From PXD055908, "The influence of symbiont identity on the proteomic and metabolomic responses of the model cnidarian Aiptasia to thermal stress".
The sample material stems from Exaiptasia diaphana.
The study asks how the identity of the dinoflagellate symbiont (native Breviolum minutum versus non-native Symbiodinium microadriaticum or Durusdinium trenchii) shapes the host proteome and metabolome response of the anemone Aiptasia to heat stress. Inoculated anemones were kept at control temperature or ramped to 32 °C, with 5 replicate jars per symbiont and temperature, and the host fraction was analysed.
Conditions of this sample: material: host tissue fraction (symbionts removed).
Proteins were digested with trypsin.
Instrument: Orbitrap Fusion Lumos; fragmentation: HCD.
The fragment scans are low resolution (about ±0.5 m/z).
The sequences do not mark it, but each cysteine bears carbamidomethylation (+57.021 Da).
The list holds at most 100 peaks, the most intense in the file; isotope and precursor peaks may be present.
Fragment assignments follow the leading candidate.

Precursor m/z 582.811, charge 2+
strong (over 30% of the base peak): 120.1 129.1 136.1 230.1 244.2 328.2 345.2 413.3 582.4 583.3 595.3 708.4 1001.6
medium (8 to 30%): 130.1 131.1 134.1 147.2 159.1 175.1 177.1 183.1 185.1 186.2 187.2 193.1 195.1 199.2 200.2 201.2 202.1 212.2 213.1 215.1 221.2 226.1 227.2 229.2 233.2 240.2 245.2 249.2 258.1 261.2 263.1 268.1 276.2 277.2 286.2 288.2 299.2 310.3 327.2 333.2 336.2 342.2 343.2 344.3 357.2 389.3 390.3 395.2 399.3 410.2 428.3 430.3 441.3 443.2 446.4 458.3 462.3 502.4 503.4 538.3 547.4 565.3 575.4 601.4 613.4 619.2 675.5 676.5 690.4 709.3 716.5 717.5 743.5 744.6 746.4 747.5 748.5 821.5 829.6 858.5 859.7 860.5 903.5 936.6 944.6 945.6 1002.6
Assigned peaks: y1-H2O 129.1 | y9 1001.6 | b3 336.2 | y6 716.5 | y9 isotope 1002.6 | y4 502.4 | y1 147.2 | b2 221.2 | y3 389.3 | y2 276.2 | y8 944.6 | a2 193.1 | y5 601.4 | y7 829.6 | y6 isotope 717.5 | y8 isotope 945.6
Proposed peptides:
* YGDLDVLIEK (secure, 99%)
Modified residues: none
Elemental formula: C53H85N11O18
Monoisotopic mass: 1163.6074 Da
Intensity explained: 17%
Bond coverage: 9 of 9
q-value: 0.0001
From protein: JmjC domain-containing protein (A0A913XC94)
Species: Exaiptasia diaphana
Order not shown by the fragments: none